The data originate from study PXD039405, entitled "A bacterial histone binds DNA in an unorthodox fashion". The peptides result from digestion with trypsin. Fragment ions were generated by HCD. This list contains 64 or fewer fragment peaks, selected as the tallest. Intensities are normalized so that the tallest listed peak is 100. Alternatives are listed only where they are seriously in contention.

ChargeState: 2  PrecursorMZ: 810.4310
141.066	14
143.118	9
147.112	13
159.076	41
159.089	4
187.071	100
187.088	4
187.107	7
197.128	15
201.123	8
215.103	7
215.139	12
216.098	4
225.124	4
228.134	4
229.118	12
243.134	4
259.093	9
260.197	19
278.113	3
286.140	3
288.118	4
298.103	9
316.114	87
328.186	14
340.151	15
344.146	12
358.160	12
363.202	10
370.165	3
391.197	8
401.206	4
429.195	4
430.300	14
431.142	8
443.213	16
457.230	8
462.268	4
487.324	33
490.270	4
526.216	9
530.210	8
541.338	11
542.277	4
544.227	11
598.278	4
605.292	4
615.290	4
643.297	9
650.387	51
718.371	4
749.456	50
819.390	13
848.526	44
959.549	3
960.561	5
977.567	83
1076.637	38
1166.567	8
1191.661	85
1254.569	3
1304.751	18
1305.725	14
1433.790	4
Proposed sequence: GEEIDVEVVYGGILK 0.99
Mods: none | Calculated monoisotopic mass: 1618.8454 Da | Matched intensity: 84% | Organism: Bdellovibrio bacteriovorus | Observed mass: 1618.847 Da
Assigned peaks: 147.112 -> y1; 159.076 -> a2; 187.071 -> b2; 187.107 -> int. DV-CO; 201.123 -> int. ID-CO; 215.103 -> int. DV; 215.139 -> int. EI-CO; 225.124 -> int. EI-H2O; 228.134 -> int. GGI; 229.118 -> int. ID; 243.134 -> int. EI; 259.093 -> int. EE; 260.197 -> y2; 278.113 -> int. YGG; 288.118 -> a3; 298.103 -> b3-H2O; 316.114 -> b3; 328.186 -> int. IDV; 340.151 -> int. EID-H2O; 344.146 -> int. DVE; 358.160 -> int. EID; 391.197 -> int. YGGI; 401.206 -> a4; 429.195 -> b4; 430.300 -> y4; 443.213 -> int. DVEV; 457.230 -> int. EIDV; 487.324 -> y5; 526.216 -> b5-H2O; 544.227 -> b5; 643.297 -> b6; 650.387 -> y6; 749.456 -> y7; 848.526 -> y8; 959.549 -> y9-H2O; 977.567 -> y9; 1076.637 -> y10; 1191.661 -> y11; 1304.751 -> y12; 1433.790 -> y13